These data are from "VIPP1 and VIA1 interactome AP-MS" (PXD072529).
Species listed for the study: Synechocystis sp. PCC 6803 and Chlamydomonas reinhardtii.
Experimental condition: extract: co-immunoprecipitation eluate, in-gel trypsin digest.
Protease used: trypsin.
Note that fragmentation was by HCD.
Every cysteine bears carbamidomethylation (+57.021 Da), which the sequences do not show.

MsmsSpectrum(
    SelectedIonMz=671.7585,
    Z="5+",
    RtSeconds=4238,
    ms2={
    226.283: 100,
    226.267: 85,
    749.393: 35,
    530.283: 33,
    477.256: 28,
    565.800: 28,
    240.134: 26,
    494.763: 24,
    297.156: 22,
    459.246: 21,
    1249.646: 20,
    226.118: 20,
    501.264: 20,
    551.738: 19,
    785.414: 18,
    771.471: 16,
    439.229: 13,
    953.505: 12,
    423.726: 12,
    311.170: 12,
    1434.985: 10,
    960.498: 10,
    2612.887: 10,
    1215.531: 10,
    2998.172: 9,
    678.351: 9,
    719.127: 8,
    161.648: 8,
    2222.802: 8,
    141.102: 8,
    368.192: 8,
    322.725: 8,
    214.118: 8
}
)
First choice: APAGAAAPAAPAAAAAAAPQAQPAAVPQAPAAAAAPAADK, probability 0.90
Formula: C147H236N44O46; Theoretical neutral mass: 3353.7480 Da; Precursor error: +2.4 ppm; Backbone bonds with an ion: 10 of 39; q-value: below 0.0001; Stretches of unproven order: A1-A3, A7-A9, P11-V26, P27-A29, P30-A31, P36-K40
Annotated peaks:
a2	141.102
internal AAA	214.118
internal PAG	226.118
b3	240.134
b4	297.156
internal AAAP	311.170
b5	368.192
b6	439.229
y11^2	477.256
y5	501.264
b9	678.351
b10	749.393
y9	785.414
y11	953.505
y14	1249.646